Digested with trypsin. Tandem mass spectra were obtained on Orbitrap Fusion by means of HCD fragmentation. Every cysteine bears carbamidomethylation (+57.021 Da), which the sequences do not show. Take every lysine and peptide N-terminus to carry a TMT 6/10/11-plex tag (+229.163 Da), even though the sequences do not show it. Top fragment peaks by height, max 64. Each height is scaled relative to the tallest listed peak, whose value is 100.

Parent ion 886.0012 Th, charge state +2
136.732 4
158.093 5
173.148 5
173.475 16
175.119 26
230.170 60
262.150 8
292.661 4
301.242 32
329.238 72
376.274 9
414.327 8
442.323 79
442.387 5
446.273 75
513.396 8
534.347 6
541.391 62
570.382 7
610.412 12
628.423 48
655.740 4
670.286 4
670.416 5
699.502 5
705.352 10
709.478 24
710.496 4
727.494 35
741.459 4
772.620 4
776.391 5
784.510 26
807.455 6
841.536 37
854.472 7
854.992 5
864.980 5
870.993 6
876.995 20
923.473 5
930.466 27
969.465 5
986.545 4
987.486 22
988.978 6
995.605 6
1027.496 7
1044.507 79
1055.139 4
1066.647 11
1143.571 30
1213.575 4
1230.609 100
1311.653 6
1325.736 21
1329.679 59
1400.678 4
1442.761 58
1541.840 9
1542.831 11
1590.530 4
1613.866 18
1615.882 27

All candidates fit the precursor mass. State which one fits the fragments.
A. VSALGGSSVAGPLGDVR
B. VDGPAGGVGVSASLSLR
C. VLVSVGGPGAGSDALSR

C, i.e. VLVSVGGPGAGSDALSR. Ion types: b and y; matched: 3 for A, 3 for B and 22 for C.

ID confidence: confident, 99%
Matched peaks: 175.119 -> y1, 262.150 -> y2, 446.273 -> y4, 705.352 -> y7, 776.391 -> y8, 930.466 -> y10, 987.486 -> y11, 1044.507 -> y12, 1143.571 -> y13, 1230.609 -> y14, 1329.679 -> y15, 1442.761 -> y16, 329.238 -> b1, 442.323 -> b2, 541.391 -> b3, 628.423 -> b4, 727.494 -> b5, 784.510 -> b6, 841.536 -> b7, 995.605 -> b9, 1066.647 -> b10, 1325.736 -> b13, 158.093 -> y1-NH3, 1213.575 -> y14-NH3, 1311.653 -> y15-H2O, 610.412 -> b4-H2O, 709.478 -> b5-H2O, 301.242 -> a1, 414.327 -> a2, 513.396 -> a3, 699.502 -> a5, 876.995 -> p-H2O 2+, 230.170 -> whole tag